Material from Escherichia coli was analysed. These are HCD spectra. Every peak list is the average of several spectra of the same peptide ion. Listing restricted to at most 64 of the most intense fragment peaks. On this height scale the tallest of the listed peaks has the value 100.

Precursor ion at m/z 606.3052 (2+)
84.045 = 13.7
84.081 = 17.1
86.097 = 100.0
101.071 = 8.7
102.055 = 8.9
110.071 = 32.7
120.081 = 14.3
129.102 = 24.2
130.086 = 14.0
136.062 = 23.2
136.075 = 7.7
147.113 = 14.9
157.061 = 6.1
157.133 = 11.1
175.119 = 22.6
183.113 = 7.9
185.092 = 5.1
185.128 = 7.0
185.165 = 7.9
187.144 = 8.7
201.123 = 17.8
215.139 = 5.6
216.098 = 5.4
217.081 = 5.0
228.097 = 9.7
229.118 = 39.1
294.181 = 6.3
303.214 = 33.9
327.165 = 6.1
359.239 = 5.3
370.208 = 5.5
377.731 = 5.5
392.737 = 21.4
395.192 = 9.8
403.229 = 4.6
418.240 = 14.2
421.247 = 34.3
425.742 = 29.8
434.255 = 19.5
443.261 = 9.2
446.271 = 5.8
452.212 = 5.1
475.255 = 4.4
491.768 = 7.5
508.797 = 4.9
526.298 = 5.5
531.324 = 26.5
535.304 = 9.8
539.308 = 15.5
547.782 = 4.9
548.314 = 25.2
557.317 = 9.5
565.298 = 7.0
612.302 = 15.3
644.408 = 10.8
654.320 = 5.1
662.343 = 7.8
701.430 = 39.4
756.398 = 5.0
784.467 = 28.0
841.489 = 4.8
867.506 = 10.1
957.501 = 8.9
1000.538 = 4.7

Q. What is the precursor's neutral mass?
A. 1210.596 Da [(m/z − 1.00728) × 2].

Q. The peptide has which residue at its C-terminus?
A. The residue is lysine (K).

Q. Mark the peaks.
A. 86.097 -> Imm-L/I, 701.430 -> y6, 229.118 -> b2, 303.214 -> y2, 784.467 -> y7-98, 531.324 -> y4, 129.102 -> y1-18, 392.737 -> y7-98^2, 201.123 -> a2, 84.081 -> Imm-K-17, 147.113 -> y1, 418.240 -> y3, 130.086 -> y1-17, 644.408 -> y5, 557.317 -> precursor-98^2, 443.261 -> y8-98^2, 217.081 -> internal-DT, 1000.538 -> y9-98

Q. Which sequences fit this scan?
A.
* LDTT[+79.9663]GLIDRK: very strong

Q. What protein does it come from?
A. 3-oxoacyl-[acyl-carrier-protein] synthase 1 (fabB, P0A953), residues 54 to 63.